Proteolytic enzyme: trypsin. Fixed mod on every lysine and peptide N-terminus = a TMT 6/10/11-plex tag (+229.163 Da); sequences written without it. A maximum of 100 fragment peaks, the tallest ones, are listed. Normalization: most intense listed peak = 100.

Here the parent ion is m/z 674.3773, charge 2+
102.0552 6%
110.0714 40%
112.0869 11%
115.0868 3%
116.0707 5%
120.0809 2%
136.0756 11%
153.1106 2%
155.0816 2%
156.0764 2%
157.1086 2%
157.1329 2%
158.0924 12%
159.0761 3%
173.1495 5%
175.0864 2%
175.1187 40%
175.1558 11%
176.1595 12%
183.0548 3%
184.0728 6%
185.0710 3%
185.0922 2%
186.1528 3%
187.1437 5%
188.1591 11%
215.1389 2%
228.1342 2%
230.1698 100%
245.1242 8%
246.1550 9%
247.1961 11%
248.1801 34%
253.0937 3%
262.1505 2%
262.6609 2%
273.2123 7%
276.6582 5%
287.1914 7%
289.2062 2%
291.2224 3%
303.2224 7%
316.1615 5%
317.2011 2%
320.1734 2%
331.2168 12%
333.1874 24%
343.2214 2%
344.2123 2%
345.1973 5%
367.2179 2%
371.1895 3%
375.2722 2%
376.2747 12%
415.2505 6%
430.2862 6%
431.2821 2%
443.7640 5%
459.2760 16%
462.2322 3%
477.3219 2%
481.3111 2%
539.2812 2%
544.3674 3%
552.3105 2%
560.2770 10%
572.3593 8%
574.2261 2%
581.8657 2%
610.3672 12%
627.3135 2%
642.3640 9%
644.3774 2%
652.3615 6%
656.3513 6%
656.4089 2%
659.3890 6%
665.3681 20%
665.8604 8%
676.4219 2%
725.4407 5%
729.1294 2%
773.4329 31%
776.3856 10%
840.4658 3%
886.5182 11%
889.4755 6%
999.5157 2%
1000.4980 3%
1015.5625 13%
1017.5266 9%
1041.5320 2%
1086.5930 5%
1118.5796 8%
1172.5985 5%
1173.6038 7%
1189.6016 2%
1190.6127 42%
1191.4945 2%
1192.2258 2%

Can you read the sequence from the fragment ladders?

For precursor m/z 674.3773 and charge 2+: neutral mass 1346.740 Da.

y ladder, read from the C-terminal end, beginning with water plus a proton (19.018):
y1 175.1187: +156.1009 = R
y2 262.1505: +87.0318 = S
y3 333.1874: +71.0369 = A
y4 462.2322: +129.0448 = perhaps E
y(n) 776.3856: +314.1534 = a gap that could be Q + W
y(n) 889.4755: +113.0899 = L/I
y(n) 1017.5266: +128.0511 = Q
Last y ion to MH+: 330.22 = T with the terminal +229.16

b ions: N-terminus first, starting mass one proton (1.007):
b1 331.2168: +330.2095 = T with the terminal +229.16
b2 459.2760: +128.0592 = Q
b3 572.3593: +113.0833 = L/I
b4 659.3890: +87.0297 = S
b5 773.4329: +114.0439 = N
b6 886.5182: +113.0853 = L/I
b7 1015.5625: +129.0443 = perhaps E
b8 1086.5930: +71.0305 = A
Gap from the last b ion to MH+ - H2O: 243.14 = a gap that could be R + S

Partial sequence: TQLSNL<gap 129.0443>ASR. L = Leu or Ile.

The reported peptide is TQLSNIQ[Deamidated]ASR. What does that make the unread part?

Q[Deamidated] weighs 129.043, for the gap of 129.0443.
The whole peptide comes to 1346.736 Da, against 1346.740 measured.

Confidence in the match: 99%
Explained peaks: tag ion (230.1698); y1 (175.1187); b5 (773.4329); y3 (333.1874); parent-18^2 (665.3681); b2 (459.2760); b7 (1015.5625); b1 (331.2168); y1-17 (158.0924); immonium R-17 (112.0869); b6 (886.5182); y7 (776.3856); b4-17 (642.3640); y9 (1017.5266); parent-17^2 (665.8604); b3 (572.3593); y2-17 (245.1242); a1 (303.2224); b4 (659.3890); y8 (889.4755); y3-17 (316.1615); b8 (1086.5930); y9-17 (1000.4980); y4 (462.2322); a3 (544.3674); y9-18 (999.5157); y1-18 (157.1086); y2 (262.1505); a2 (431.2821)